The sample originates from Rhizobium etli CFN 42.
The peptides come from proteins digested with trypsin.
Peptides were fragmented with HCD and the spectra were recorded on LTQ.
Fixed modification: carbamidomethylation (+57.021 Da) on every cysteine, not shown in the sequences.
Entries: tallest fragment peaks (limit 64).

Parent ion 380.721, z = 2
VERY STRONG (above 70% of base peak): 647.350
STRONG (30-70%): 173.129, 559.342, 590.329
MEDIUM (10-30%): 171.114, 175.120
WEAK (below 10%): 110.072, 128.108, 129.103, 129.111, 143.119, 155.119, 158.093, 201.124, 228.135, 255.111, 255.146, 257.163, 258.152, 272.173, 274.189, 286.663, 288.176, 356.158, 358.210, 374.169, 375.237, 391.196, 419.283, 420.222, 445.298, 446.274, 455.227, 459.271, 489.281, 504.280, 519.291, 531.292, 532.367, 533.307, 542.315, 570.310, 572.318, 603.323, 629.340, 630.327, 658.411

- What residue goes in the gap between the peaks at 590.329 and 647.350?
  The spacing comes out at 57.021. That corresponds to glycine (G), residue mass 57.021.

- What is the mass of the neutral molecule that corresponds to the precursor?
  A neutral mass of 759.427 Da follows from (m/z − 1.00728) × 2.

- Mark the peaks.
  143.119 a(2) | 158.093 y(1)-NH3 | 171.114 b(2) | 173.129 int TV-CO | 175.120 y(1) | 201.124 int TV | 228.135 b(3) | 257.163 y(2)-NH3 | 258.152 y(5)-H2O 2+ | 274.189 y(2) | 286.663 y(6)-H2O 2+ | 358.210 y(3)-NH3 | 375.237 y(3) | 446.274 y(4) | 533.307 y(5) | 572.318 y(6)-H2O | 590.329 y(6) | 629.340 y(7)-H2O | 630.327 y(7)-NH3 | 647.350 y(7)

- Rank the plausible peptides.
  LGGSATVR [almost certain]

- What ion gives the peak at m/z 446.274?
  m/z 446.274, ion y(4), the last 4 residues (ATVR), charge 1+.

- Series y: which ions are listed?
  y1, y2, y3, y4, y5, y6 and y7.

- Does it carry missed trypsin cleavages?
  No missed cleavages.

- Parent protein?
  Sarcosine oxidase gamma subunit protein (soxGch, Q2K481), residues 15 to 22.